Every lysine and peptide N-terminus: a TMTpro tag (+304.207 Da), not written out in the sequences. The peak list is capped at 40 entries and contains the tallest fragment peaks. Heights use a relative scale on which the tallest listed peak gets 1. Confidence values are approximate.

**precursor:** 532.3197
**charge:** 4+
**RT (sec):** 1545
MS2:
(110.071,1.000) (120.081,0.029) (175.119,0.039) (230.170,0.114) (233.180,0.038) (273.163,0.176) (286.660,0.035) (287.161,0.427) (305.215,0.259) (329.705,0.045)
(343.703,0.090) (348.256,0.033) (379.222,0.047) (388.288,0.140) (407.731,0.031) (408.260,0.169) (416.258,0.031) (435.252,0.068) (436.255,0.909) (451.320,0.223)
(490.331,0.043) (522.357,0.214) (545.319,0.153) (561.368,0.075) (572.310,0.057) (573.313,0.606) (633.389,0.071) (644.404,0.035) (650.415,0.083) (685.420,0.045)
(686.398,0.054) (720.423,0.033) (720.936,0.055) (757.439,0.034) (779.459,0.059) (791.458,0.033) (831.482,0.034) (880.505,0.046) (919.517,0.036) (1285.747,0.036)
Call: MHLAGKTEQAK, 0.99
Modified residues: only the fixed ones
Monoisotopic mass: 2125.2499 Da
Share of listed intensity explained: 84%
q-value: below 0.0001
Taxon: Homo sapiens
Observed mass: 2125.250 Da
Order not fixed by the main ion series: none
Peak labels: 110.071 = immonium H, 436.255 = b_1, 573.313 = b_2, 287.161 = b_2 2+, 305.215 = tag ion, 451.320 = y_1, 522.357 = y_2, 408.260 = a_1, 545.319 = a_2, 343.703 = b_3 2+, 650.415 = y_3, 561.368 = internal AGK, 633.389 = y_3-NH3, 779.459 = y_4, 720.936 = y_8 2+, 686.398 = b_3, 379.222 = b_4 2+, 880.505 = y_5, 685.420 = y_7 2+, 490.331 = internal GK, 757.439 = b_4, 791.458 = internal KTEQ, 720.423 = internal GKTE, 416.258 = b_6 3+, 407.731 = b_5 2+

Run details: Source organism: Homo sapiens. Recorded for this sample: strain: LNCaP; material: nuclear lysate. Enzyme used for proteolysis: trypsin. Instrument: Orbitrap Exploris 480, HCD.